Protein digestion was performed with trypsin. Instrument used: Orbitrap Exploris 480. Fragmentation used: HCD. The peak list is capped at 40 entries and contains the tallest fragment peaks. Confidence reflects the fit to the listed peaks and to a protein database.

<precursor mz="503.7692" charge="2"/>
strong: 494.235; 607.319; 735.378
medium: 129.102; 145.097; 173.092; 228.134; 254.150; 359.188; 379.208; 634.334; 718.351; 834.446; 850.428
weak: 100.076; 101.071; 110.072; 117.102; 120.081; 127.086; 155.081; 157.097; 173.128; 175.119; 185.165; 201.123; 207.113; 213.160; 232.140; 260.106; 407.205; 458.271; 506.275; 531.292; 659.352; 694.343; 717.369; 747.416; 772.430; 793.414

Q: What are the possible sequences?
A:
  ATVQIDFGR [99%]

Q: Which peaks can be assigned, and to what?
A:
- imm(Q), 101.071
- imm(F), 120.081
- a2, 145.097
- b2-H2O, 155.081
- b2, 173.092
- internal-TV-CO, 173.128
- y1, 175.119
- internal-TV, 201.123
- internal-VQ, 228.134
- y2, 232.140
- b3-H2O, 254.150
- y6-H2O++, 359.188
- y3, 379.208
- y4, 494.235
- y5, 607.319
- y6-H2O, 717.369
- y6-NH3, 718.351
- y6, 735.378
- y7, 834.446

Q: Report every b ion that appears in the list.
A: b2.

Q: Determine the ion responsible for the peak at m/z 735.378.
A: That peak, m/z 735.378, is y6: the last 6 residues (QIDFGR), charge 1+.

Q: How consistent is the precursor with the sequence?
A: Error in ppm: -0.5 (calculated m/z 503.7694).

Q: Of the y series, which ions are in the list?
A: y1, y2, y3, y4, y5, y6 and y7.